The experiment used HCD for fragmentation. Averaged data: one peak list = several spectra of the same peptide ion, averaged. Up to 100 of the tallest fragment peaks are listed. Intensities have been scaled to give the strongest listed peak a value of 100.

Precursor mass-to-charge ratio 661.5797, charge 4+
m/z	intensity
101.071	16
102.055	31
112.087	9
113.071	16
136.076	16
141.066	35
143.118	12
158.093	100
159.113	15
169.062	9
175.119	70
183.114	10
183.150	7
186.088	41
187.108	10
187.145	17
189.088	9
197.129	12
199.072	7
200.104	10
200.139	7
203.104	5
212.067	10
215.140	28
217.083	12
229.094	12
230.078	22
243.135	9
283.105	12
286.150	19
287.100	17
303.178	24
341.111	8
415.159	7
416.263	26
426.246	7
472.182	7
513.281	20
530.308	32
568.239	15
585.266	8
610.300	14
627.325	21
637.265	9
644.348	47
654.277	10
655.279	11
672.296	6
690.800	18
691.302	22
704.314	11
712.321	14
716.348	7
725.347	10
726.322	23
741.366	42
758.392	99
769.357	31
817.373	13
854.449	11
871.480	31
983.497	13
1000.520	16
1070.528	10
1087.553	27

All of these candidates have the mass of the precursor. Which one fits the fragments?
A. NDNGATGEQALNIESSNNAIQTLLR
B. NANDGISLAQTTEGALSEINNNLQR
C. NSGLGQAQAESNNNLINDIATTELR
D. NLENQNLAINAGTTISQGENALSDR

It's B: NANDGISLAQTTEGALSEINNNLQR. Matched b and y ions per candidate: 3 for A, 14 for B, 1 for C and 3 for D.

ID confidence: 0.99
Fragment assignments: 158.093 a2; 758.392 y6; 175.119 y1; 644.348 y5; 741.366 y6-NH3; 186.088 b2; 530.308 y4; 871.480 y7; 102.055 imm(E); 215.140 int(EI-CO); 1087.553 y9; 416.263 y3; 303.178 y2; 230.078 int(ND); 627.325 y5-NH3; 513.281 y4-NH3; 286.150 y2-NH3; 287.100 int(NDG); 1000.520 y8; 101.071 imm(Q); 568.239 b6-NH3; 983.497 y8-NH3; 217.083 int(SE); 229.094 int(NN); 283.105 b3-NH3; 854.449 y7-NH3; 200.104 int(AQ); 1070.528 y9-NH3; 169.062 b2-NH3; 243.135 int(EI); 112.087 imm(R-NH3); 189.088 int(SE-CO); 585.266 b6; 415.159 b4; 472.182 b5; 199.072 int(SE-H2O); 672.296 b7; 203.104 int(TT)